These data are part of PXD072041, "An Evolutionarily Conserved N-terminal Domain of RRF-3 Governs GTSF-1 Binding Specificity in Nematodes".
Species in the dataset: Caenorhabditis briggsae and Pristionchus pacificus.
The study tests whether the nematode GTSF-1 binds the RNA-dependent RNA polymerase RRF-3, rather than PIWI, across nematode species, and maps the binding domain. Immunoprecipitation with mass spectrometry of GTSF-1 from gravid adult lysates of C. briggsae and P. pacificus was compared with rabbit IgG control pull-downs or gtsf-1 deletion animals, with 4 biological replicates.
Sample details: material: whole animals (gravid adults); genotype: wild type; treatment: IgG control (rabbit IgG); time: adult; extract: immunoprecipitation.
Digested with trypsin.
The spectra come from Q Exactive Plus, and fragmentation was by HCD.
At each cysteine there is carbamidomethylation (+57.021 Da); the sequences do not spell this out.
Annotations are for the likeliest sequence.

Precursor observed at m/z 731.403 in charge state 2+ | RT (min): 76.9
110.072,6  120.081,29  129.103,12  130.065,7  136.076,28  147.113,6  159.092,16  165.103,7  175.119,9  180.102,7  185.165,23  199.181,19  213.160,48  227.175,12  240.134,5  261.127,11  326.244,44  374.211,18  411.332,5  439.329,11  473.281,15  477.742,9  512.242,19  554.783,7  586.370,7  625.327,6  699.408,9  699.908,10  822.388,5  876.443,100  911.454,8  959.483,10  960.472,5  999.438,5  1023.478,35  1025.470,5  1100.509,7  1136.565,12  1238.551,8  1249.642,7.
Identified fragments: 175.119 [y1]; 876.443 [y8]; 1023.478 [y9]; 512.242 [y9^2]; 1136.565 [y10]; 1249.642 [y11]; 625.327 [y11^2]; 213.160 [b2]; 326.244 [b3]; 439.329 [b4]; 586.370 [b5]; 959.483 [y9-64]; 185.165 [a2]; 411.332 [a4]; 699.408 [parent-64^2]; 199.181 [int. LI-28]; 227.175 [int. LI]; 261.127 [int. IM(ox)]; 374.211 [int. LIM(ox)]; 473.281 [int. VLIM(ox)]; 699.908 [parent-64^2 M+1]
Rank 1: IVLIM(ox)PSTSSLER, highly likely, 90%
Modified residues: oxidation on M5; Theoretical neutral mass: 1460.7909 Da; Cleavages seen: 5 of 12; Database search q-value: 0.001; Observed mass: 1460.791 Da; Stretches of unproven order: I1-V2, P6-E12